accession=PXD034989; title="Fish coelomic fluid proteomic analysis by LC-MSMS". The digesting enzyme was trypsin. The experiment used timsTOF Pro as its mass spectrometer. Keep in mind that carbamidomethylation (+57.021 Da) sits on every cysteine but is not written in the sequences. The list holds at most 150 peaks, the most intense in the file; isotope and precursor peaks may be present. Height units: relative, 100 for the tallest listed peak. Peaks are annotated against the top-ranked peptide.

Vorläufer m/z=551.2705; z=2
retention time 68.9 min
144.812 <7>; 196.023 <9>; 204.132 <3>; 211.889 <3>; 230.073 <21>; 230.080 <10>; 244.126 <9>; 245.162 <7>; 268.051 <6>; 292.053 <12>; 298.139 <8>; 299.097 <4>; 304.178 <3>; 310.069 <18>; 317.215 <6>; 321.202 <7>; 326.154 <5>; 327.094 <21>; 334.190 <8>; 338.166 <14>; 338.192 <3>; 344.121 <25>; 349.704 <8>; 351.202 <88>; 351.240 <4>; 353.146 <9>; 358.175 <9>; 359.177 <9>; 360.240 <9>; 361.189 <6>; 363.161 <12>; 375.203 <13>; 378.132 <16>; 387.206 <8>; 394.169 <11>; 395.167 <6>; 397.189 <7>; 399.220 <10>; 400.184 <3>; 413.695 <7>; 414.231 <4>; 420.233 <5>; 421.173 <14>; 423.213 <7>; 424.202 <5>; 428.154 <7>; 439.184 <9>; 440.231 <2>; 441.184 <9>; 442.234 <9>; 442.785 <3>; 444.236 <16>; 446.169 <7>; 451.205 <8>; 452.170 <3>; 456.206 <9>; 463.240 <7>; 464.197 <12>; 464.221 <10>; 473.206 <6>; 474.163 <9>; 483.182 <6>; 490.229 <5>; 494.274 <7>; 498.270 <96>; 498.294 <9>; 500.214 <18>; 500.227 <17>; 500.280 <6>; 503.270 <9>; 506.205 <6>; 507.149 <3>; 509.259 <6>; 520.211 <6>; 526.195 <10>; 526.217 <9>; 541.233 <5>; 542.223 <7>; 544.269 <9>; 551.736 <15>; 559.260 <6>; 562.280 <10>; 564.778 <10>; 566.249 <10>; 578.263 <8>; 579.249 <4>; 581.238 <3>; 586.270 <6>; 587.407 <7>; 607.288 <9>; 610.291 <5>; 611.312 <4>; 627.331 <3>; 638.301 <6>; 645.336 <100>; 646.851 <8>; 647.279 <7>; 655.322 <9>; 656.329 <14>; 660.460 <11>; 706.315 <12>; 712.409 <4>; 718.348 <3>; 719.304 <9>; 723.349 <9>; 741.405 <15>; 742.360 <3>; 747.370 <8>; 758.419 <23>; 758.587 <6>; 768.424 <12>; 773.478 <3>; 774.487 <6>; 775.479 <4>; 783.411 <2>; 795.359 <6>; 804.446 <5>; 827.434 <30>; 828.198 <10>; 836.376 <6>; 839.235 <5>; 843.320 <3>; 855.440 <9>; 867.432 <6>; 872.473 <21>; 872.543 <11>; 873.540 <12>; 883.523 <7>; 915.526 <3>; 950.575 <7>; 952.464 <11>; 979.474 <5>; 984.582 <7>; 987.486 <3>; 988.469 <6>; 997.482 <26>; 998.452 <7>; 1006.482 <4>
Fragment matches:
| m/z | ion |
|---|---|
| 204.132 | y2 |
| 351.202 | y3 |
| 498.270 | y4 |
| 645.336 | y5 |
| 758.419 | y6 |
| 872.473 | y7 |
| 987.486 | y8 |
| 230.080 | b2 |
| 344.121 | b3 |
| 741.405 | y6-NH3 |
| 855.440 | y7-NH3 |
| 327.094 | b3-NH3 |
| 586.270 | b5-H2O |
| 375.203 | internal NIF |
| 490.229 | internal DNIF |
Candidate sequences:
1. NDNIFFFGK	secure, 99%
PTMs: none; Monoisotopic mass: 1100.5291 Da; Backbone bonds with an ion: 7 of 8; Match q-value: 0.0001; Observed mass: 1100.526 Da